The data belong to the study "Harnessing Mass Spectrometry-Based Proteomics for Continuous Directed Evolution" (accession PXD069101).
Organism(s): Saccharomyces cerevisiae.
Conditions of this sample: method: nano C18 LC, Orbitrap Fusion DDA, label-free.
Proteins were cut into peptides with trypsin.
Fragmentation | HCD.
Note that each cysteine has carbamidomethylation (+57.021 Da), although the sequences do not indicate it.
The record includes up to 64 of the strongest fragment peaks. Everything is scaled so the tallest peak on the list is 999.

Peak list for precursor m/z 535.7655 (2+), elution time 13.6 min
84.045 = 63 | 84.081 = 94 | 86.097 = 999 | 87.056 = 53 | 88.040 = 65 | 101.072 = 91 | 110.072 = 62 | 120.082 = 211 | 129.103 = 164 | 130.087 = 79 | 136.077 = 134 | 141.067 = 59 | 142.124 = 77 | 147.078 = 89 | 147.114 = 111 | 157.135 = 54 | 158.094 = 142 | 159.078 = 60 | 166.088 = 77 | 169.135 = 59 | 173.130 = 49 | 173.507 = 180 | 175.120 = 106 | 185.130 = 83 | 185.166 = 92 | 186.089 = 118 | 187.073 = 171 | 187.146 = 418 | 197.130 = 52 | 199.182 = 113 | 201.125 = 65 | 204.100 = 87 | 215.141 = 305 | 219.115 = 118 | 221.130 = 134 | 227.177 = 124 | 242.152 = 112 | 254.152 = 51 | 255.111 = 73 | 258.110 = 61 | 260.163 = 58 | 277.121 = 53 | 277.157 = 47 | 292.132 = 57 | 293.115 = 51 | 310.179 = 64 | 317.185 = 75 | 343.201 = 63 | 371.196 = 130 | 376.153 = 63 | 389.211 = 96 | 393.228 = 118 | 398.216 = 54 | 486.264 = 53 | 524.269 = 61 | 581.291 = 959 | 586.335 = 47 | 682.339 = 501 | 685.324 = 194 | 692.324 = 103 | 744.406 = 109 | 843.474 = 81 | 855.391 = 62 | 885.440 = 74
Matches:
* NASLPYDYK | low
Fragment annotation: imm. K-NH3 = 84.081 | imm. L/I = 86.097 | a1 = 87.056 | imm. D = 88.040 | y1-H2O = 129.103 | y1-NH3 = 130.087 | imm. Y = 136.077 | y1 = 147.114 | a2 = 158.094 | b2 = 186.089 | b3-H2O = 255.111 | y2 = 310.179 | PYD internal = 376.153 | y5 = 685.324 | y7 = 885.440